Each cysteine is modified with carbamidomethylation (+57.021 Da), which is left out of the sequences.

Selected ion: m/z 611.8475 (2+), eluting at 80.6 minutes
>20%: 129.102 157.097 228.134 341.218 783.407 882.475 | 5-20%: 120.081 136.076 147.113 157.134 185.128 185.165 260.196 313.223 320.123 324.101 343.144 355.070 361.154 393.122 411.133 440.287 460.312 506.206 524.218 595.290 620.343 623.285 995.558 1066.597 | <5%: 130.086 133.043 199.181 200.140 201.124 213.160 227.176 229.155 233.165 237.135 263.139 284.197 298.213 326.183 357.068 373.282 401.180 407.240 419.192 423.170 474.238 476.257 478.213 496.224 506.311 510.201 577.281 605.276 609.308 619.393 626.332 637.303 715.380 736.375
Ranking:
  [+43.0058]-LALVYCSLIK (99%)
PTMs: carbamylation on the N-terminus; Calculated mass: 1221.6791 Da; Explained intensity: 83%; Backbone bonds with an ion: 9 of 9; Protein match: Protein unc-13 homolog D (UNC13D, Q70J99); Residues: 669-678; Taxon: Homo sapiens
Peak identities: a1 129.102 | y1-17 130.086 | immonium C(cam) 133.043 | immonium Y 136.076 | y1 147.113 | b1 157.097 | int(AL-28) 157.134 | int(AL) 185.128 | int(LV-28) 185.165 | int(LI-28) 199.181 | a2 200.140 | int(SL) 201.124 | int(LV) 213.160 | int(LI) 227.176 | b2 228.134 | y2 260.196 | int(VY) 263.139 | int(ALV) 284.197 | a3 313.223 | int(YC) 324.101 | b3 341.218 | int(CSL-18) 343.144 | int(CSL) 361.154 | y3 373.282 | int(YCS-18) 393.122 | int(YCS) 411.133 | int(VYC) 423.170 | b4 440.287 | y4 460.312 | int(CSLI) 474.238 | int(VYCS) 510.201 | int(YCSL) 524.218 | y5 620.343 | y6 783.407 | y7 882.475 | y8 995.558 | y9 1066.597

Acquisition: Species of origin: Homo sapiens. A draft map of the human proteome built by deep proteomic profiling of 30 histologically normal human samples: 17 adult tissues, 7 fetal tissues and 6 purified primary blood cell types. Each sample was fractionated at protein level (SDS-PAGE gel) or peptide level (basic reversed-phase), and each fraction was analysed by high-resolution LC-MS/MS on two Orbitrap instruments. Sample conditions: clinical group: histologically normal; time: adult; material: monocytes; extract: basic reversed-phase peptide fractionation; method: basic reversed-phase fractionation, LTQ Orbitrap Elite; fraction: 06. The protease used was trypsin. Note that fragmentation was by HCD.